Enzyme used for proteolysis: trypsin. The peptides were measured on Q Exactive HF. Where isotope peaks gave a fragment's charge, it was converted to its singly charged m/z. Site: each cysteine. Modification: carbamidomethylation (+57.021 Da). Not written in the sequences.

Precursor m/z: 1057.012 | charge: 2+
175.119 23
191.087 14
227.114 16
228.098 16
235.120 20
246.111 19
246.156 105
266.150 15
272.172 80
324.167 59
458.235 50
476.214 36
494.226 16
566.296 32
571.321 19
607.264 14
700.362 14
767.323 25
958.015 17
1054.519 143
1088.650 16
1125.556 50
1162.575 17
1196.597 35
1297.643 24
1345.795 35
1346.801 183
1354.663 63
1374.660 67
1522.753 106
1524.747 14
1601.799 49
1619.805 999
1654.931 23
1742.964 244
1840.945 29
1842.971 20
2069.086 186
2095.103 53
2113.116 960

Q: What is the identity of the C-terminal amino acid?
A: R, that is, arginine.

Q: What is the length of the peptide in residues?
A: Peptide length = 22 residues.

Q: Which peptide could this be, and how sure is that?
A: {"SGTFTPPAGTAAPAGEEIPDAR": "secure"}

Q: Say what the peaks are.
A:
y1	175.119
b3-H2O	228.098
b3	246.111
y2	246.156
PPA internal	266.150
y4	458.235
b5-H2O	476.214
b5	494.226
y5	571.321
y6	700.362
y10	1054.519
y11	1125.556
y12	1196.597
y13	1297.643
y14	1354.663
y16	1522.753
y17-H2O	1601.799
y17	1619.805

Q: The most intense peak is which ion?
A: The annotation at m/z 1619.805 is y17, which stands for the last 17 residues (PPAGTAAPAGEEIPDAR), charge 1+.

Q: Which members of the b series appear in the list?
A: b3 and b5.